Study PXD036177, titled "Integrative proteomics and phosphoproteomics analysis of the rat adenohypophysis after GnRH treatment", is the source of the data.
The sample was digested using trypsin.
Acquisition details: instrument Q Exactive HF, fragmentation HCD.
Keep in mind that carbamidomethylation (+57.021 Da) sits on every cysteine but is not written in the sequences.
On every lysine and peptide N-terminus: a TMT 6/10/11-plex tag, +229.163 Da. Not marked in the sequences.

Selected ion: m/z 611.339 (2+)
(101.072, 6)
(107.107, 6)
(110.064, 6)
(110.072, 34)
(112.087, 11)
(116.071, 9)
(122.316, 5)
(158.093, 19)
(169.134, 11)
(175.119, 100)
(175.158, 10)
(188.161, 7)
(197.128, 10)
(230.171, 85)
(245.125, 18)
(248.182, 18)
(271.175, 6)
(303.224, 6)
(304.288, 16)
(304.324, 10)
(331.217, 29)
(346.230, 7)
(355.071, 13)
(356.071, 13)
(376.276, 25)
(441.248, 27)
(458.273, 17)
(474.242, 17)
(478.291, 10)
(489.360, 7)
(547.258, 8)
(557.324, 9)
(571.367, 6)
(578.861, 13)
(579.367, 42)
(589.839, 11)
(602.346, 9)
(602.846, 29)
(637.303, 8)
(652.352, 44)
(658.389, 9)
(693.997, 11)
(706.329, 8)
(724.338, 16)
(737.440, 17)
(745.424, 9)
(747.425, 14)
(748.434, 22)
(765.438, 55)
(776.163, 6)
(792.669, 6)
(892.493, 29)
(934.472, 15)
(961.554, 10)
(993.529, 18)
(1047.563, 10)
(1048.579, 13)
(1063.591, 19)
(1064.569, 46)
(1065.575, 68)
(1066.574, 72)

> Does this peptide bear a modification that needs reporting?
No, nothing to report.

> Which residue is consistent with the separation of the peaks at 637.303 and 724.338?
Gap of 87.035 observed, consistent with residue mass 87.032 for serine (S).

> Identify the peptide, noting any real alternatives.
1) EDYSPLIR (fairly confident, 95%)

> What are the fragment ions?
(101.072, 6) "?"
(107.107, 6) "?"
(110.064, 6) "?"
(110.072, 34) "?"
(112.087, 11) "Imm-R-17"
(116.071, 9) "?"
(122.316, 5) "?"
(158.093, 19) "y1-17"
(169.134, 11) "?"
(175.119, 100) "y1"
(175.158, 10) "?"
(188.161, 7) "?"
(197.128, 10) "?"
(230.171, 85) "whole tag"
(245.125, 18) "?"
(248.182, 18) "?"
(271.175, 6) "y2-17"
(303.224, 6) "?"
(304.288, 16) "?"
(304.324, 10) "?"
(331.217, 29) "a1"
(346.230, 7) "?"
(355.071, 13) "?"
(356.071, 13) "?"
(376.276, 25) "?"
(441.248, 27) "?"
(458.273, 17) "?"
(474.242, 17) "b2"
(478.291, 10) "?"
(489.360, 7) "?"
(547.258, 8) "?"
(557.324, 9) "?"
(571.367, 6) "?"
(578.861, 13) "?"
(579.367, 42) "?"
(589.839, 11) "?"
(602.346, 9) "?"
(602.846, 29) "?"
(637.303, 8) "b3"
(652.352, 44) "?"
(658.389, 9) "?"
(693.997, 11) "?"
(706.329, 8) "b4-18"
(724.338, 16) "b4"
(737.440, 17) "?"
(745.424, 9) "?"
(747.425, 14) "?"
(748.434, 22) "y6"
(765.438, 55) "?"
(776.163, 6) "?"
(792.669, 6) "?"
(892.493, 29) "?"
(934.472, 15) "b6"
(961.554, 10) "?"
(993.529, 18) "?"
(1047.563, 10) "b7"
(1048.579, 13) "?"
(1063.591, 19) "?"
(1064.569, 46) "?"
(1065.575, 68) "?"
(1066.574, 72) "?"
Likely also present: TFSSIPVSR/2 at m/z 611.85, with y4 458.273, b4 652.352, y6 658.389, y7 745.424, b5 765.438, y8 892.493, b7 961.554